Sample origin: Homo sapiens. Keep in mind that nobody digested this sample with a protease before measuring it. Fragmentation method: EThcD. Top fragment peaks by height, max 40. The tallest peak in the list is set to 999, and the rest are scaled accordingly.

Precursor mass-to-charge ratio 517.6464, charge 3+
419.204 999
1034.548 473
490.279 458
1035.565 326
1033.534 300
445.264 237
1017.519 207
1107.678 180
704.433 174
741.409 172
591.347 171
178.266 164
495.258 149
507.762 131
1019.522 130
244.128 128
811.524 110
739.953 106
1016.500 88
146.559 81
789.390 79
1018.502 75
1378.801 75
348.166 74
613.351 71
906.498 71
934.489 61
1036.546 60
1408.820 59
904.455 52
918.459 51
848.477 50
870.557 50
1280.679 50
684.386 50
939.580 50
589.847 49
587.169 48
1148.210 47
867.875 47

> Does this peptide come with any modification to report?
No, nothing to report.

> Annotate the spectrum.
{"z8": 811.524, "z10": 939.580, "z12": 1107.678, "z14": 1378.801, "c3": 445.264, "c5": 613.351, "c6": 684.386, "c7": 741.409, "c11++": 591.347, "c13++": 704.433, "c14++": 739.953}

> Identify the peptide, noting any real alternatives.
RRDAPAGRKVGLIAA
Chance of being right: 0.99

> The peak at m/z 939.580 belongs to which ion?
Peak at m/z 939.580, assigned z10: the last 10 residues (AGRKVGLIAA), charge 1+.

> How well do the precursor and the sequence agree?
Since the calculated m/z is 517.6461, the error works out to +0.6 ppm.

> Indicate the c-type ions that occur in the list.
c3, c5, c6, c7, c11, c13 and c14.